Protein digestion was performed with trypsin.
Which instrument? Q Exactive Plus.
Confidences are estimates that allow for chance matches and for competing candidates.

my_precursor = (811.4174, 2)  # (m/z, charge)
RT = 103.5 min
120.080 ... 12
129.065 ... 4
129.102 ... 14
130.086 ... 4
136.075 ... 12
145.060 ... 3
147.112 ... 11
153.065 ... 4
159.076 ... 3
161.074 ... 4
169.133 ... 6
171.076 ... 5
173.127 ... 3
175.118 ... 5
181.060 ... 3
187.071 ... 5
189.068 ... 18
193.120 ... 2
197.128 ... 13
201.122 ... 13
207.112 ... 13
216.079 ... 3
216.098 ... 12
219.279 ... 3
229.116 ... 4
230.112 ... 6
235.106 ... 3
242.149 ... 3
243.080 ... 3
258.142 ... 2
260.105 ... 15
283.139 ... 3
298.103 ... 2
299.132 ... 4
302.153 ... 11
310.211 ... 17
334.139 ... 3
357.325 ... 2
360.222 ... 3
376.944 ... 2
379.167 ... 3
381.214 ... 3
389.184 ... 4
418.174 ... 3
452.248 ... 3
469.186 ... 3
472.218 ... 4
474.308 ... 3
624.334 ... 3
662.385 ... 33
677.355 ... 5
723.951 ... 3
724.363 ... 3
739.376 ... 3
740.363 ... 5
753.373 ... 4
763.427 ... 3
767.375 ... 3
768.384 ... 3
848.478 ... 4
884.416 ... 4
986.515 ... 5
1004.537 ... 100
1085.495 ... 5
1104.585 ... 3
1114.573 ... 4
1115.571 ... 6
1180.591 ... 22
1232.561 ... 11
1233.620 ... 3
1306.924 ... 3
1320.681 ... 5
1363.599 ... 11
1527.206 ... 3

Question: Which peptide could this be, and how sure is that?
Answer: GMISTQPGSTPLASFK, probability 0.99

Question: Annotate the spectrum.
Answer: 120.080 immonium F | 129.102 y1-H2O | 130.086 y1-NH3 | 145.060 internal-GS | 147.112 y1 | 159.076 internal-AS | 161.074 a2 | 173.127 internal-IS-CO | 189.068 b2 | 201.122 internal-IS | 207.112 internal-SF-CO | 230.112 internal-TQ | 235.106 internal-SF | 283.139 internal-QPG | 302.153 b3 | 381.214 y3 | 389.184 b4 | 452.248 y4 | 472.218 b5-H2O | 662.385 y6 | 763.427 y7 | 986.515 y10-H2O | 1004.537 y10 | 1114.573 y11-H2O | 1115.571 y11-NH3 | 1320.681 y13

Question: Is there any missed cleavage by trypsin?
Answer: Count: 0.

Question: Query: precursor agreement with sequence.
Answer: A theoretical m/z of 811.4163 puts the error at +1.3 ppm.